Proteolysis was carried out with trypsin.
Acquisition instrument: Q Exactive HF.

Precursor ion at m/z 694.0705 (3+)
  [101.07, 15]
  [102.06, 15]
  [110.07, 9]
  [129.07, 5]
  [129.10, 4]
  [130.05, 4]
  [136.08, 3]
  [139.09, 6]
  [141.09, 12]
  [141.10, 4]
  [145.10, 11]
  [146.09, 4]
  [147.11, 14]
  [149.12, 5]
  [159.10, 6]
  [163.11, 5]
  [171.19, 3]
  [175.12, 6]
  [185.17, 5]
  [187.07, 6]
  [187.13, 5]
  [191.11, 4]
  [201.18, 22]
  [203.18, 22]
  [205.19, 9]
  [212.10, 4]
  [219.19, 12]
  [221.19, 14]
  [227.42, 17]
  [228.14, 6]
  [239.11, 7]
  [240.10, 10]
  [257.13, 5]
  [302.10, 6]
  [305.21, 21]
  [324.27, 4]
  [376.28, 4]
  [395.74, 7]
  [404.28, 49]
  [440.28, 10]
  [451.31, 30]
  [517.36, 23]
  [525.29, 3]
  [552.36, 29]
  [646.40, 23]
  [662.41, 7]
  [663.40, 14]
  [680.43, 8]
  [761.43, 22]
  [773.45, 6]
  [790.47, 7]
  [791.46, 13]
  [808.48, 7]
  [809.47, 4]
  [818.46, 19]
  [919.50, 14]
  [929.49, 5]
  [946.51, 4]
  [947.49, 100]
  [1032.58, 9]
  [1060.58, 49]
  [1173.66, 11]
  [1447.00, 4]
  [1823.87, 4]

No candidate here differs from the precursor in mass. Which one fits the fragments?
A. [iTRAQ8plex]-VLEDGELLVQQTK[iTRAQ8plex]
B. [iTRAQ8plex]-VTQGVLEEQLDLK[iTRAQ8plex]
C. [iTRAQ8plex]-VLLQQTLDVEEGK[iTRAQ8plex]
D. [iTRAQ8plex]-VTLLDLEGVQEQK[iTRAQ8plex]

Answer: A
Compare the matched b and y ions: 12 for A, 2 for B, 3 for C and 2 for D.

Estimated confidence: 99%
Fragment annotation:
y1 451.31
y2 552.36
y3 680.43
y4 808.48
b1 404.28
b2 517.36
b3 646.40
b4 761.43
b5 818.46
b6 947.49
b7 1060.58
b8 1173.66
y3-18 662.41
y3-17 663.40
y4-18 790.47
y4-17 791.46
y4-18^2 395.74
b6-18 929.49
a1 376.28
a6 919.50
a7 1032.58
int(GE) 187.07
int(EDG) 302.10
imm. Q 101.07
imm. E 102.06